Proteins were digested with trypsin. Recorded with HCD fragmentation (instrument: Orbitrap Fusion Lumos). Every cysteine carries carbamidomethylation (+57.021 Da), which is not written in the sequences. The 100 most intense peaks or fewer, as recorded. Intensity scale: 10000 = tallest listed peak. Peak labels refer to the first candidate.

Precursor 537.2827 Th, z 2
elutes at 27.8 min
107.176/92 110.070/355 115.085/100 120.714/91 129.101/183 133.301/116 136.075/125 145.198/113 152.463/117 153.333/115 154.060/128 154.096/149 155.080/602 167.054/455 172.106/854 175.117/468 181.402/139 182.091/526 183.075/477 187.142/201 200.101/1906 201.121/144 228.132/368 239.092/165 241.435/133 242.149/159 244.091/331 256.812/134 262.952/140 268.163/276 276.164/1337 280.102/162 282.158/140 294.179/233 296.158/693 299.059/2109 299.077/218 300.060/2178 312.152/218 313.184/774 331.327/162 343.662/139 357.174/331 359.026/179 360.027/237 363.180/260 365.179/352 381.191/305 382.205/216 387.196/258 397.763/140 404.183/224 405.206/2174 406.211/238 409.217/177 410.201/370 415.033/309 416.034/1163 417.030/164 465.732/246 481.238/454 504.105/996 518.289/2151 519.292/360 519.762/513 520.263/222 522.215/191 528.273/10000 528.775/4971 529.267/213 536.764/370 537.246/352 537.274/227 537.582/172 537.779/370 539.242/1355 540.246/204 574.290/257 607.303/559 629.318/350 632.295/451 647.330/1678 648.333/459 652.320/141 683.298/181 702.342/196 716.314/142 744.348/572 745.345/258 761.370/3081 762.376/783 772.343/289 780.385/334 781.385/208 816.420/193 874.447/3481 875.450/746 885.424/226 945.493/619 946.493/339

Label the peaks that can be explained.
y1	175.117
y2	276.164
y3	405.206
y4	518.289
y5	647.330
y6	761.370
y6++	381.191
y7	874.447
y8	945.493
b2	200.101
b3	313.184
y3-H2O	387.196
y5-H2O	629.318
y6-NH3	744.348
b2-H2O	182.091
b2-NH3	183.075
b3-NH3	296.158
b4-H2O	409.217
b4-NH3	410.201
b5-NH3	539.242
b6-NH3	652.320
b7-H2O	780.385
a2	172.106
p-H2O++	528.273
p++	537.274
internal LN	228.132
internal NE	244.091
internal LNE	357.174
y3 13C	406.211
y4 13C	519.292
p-H2O++ 13C	528.775
b5-NH3 13C	540.246
y5 13C	648.333
y6-NH3 13C	745.345
y6 13C	762.376
b7-H2O 13C	781.385
y7 13C	875.450
y8 13C	946.493

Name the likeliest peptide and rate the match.
1. QALNEIETR (99%)

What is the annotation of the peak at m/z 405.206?
m/z 405.206, ion y3, the last 3 residues (ETR), charge 1+.

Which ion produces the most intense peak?
m/z 528.273: p-H2O++, the whole peptide after loss of water.

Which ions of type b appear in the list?
b2 and b3.

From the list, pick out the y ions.
y1, y2, y3, y4, y5, y6, y7 and y8.